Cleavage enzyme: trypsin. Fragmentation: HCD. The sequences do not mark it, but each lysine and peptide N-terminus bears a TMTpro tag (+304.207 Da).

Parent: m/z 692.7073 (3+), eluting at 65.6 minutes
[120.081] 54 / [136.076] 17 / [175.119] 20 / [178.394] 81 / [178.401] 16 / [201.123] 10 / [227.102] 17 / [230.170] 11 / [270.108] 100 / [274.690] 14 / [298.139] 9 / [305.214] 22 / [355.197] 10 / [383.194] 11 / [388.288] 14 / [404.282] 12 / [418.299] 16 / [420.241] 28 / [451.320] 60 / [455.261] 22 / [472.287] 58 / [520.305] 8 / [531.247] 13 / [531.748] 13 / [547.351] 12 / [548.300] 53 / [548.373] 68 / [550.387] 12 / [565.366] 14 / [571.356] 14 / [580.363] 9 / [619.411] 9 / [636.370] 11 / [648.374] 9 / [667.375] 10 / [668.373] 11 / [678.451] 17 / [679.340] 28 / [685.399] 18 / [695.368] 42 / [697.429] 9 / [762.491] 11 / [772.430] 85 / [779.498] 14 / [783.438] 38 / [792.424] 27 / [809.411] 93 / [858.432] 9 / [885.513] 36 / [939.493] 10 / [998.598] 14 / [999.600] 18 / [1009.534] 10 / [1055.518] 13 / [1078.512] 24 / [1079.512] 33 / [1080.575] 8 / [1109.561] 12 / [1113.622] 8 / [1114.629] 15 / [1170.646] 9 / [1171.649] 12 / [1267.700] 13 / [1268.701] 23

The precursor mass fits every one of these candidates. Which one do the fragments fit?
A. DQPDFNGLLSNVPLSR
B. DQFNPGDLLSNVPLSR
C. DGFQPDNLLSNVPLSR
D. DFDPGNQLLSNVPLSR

B: DQFNPGDLLSNVPLSR.

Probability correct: 0.99
Annotated peaks: 120.081 = Imm-F | 175.119 = y1 | 201.123 = internal LS | 270.108 = internal PGD | 305.214 = intact tag | 383.194 = internal PGDL | 420.241 = b1 | 455.261 = y4-NH3 | 472.287 = y4 | 520.305 = a2 | 548.300 = b2 | 571.356 = y5 | 667.375 = a3 | 668.373 = y6-NH3 | 685.399 = y6 | 695.368 = b3 | 772.430 = y7 | 809.411 = b4 | 885.513 = y8 | 998.598 = y9 | 1078.512 = b7 | 1079.512 = b7 M+1 | 1113.622 = y10 | 1170.646 = y11 | 1171.649 = y11 M+1 | 1267.700 = y12